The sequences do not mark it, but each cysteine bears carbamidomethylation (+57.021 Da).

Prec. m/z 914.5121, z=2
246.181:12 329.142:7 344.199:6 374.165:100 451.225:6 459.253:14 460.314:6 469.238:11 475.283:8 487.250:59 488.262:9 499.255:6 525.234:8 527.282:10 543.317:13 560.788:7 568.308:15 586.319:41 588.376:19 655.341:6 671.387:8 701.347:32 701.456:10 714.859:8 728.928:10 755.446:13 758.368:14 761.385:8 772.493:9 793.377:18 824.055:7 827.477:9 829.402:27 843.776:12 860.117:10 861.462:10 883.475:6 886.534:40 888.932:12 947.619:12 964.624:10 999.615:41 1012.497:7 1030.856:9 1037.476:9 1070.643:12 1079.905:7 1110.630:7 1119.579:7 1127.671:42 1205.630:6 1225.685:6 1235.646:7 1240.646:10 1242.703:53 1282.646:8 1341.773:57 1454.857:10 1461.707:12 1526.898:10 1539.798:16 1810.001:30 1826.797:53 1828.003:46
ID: SSQAIVDGALNALQTLVK
Match confidence: very high
PTMs: none | Monoisotopic mass: 1827.0102 Da | Error: -0.3 ppm | Matched intensity: 58% | Backbone bonds with an ion: 13 of 17
Fragment matches:
- b4, 374.165
- b5, 487.250
- y13, 1341.773
- y12, 1242.703
- y11, 1127.671
- b6, 586.319
- y9, 999.615
- y8, 886.534
- b7, 701.347
- b9, 829.402
- y5, 588.376
- b6-H2O, 568.308
- b8, 758.368
- a5, 459.253
- y2, 246.181
- b5-H2O, 469.238
- y6, 701.456
- b13, 1240.646
- y14, 1454.857
- y7, 772.493
- y16^2+, 827.477
- y13^2+, 671.387
- y12-NH3, 1225.685
- y4, 460.314

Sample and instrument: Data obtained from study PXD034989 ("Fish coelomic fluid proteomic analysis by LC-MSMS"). Proteins were proteolysed with trypsin. Instrument used: timsTOF Pro.